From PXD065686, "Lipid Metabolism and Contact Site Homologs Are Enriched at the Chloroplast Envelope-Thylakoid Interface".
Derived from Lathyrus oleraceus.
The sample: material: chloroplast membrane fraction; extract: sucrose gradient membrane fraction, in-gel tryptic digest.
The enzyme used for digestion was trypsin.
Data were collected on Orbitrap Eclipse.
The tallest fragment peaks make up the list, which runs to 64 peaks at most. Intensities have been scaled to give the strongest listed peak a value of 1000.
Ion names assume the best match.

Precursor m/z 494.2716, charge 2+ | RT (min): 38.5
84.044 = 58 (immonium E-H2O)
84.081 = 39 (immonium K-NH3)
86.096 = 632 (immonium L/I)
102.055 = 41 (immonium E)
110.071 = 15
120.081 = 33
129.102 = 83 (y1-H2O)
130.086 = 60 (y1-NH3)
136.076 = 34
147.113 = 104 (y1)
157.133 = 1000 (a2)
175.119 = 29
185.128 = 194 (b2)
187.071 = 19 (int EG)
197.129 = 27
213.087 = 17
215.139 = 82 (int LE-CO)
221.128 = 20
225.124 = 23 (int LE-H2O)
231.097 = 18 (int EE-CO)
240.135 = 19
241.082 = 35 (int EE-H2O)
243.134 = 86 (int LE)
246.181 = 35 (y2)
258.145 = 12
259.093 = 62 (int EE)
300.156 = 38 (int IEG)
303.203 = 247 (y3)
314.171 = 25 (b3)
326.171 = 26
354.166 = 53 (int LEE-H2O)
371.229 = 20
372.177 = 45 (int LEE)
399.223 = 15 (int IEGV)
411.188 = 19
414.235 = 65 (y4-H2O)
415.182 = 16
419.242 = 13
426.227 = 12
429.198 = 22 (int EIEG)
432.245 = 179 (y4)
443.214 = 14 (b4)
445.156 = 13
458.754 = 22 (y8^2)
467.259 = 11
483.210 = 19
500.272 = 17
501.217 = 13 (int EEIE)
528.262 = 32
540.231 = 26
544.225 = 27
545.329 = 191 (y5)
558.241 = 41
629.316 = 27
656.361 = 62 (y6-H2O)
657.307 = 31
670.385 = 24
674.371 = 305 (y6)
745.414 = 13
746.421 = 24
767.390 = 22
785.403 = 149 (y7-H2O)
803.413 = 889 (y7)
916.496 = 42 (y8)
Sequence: ALEEIEGVK - confident
Elemental formula: C43H74N10O16; Precursor mass error: +0.2 ppm; Explained intensity: 89%; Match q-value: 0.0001; Protein match: HMA domain-containing protein (KIW84_012045, A0A9D5BGP6); Residues: 127-135; Protein's organism: Pisum sativum